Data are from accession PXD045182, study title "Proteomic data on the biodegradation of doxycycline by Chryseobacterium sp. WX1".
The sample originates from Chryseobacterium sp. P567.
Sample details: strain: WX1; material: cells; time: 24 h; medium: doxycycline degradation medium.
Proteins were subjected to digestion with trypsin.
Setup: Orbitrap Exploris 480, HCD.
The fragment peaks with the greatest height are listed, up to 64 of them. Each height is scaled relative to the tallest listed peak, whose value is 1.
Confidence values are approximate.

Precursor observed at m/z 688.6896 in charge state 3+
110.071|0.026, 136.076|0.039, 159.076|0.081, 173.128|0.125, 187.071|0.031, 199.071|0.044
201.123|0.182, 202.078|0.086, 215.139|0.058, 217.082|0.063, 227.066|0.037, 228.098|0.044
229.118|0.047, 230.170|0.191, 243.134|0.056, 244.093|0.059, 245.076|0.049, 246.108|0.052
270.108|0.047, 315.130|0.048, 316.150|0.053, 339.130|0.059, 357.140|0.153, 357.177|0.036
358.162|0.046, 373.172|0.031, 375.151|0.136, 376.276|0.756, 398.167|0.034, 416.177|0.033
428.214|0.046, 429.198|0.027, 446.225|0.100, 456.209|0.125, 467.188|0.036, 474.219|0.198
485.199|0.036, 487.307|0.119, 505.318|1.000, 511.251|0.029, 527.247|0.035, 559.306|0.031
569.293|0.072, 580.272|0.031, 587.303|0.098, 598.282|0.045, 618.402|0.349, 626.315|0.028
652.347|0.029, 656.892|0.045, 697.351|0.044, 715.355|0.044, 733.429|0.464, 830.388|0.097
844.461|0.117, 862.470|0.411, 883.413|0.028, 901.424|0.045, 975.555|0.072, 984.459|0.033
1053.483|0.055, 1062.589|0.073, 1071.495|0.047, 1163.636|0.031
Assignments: b2+ = 159.08 | int(SI-CO) = 173.13 | int(AD) = 187.07 | int(SE-H2O) = 199.07 | int(SI) = 201.12 | int(IE-CO) = 215.14 | int(SE) = 217.08 | int(ED-H2O) = 227.07 | b3-H2O+ = 228.10 | int(EV) = 229.12 | cleaved tag = 230.17 | int(IE) = 243.13 | int(GAD) = 244.09 | int(ED) = 245.08 | b3+ = 246.11 | int(GADA) = 315.13 | int(SEV) = 316.15 | b4-H2O+ = 357.14 | int(IGAD) = 357.18 | int(IED) = 358.16 | int(GSEV) = 373.17 | b4+ = 375.15 | y1+ = 376.28 | a5+ = 446.23 | b5-H2O+ = 456.21 | b5+ = 474.22 | y2-H2O+ = 487.31 | y2+ = 505.32 | a6+ = 559.31 | b6-H2O+ = 569.29 | b6+ = 587.30 | y3+ = 618.40 | b7-H2O+ = 626.32 | b8-H2O+ = 697.35 | b8+ = 715.36 | y4+ = 733.43 | b9+ = 830.39 | y5-H2O+ = 844.46 | y5+ = 862.47 | b10-H2O+ = 883.41 | b10+ = 901.42 | y6+ = 975.56 | b11-H2O+ = 984.46 | y7+ = 1062.59 | b12-H2O+ = 1071.50 | y8+ = 1163.64
Possible identities:
- TGSEVIGADATSIEDLEK(tmt) (prob. 99%)
Chemical formula: C84[13C]4H147N20[15N]O35; Calculated monoisotopic mass: 2063.0473 Da; Precursor mass error: -0.2 ppm; Explained intensity: 89%; Order not fixed by the main ion series: T1-G2, G7-A8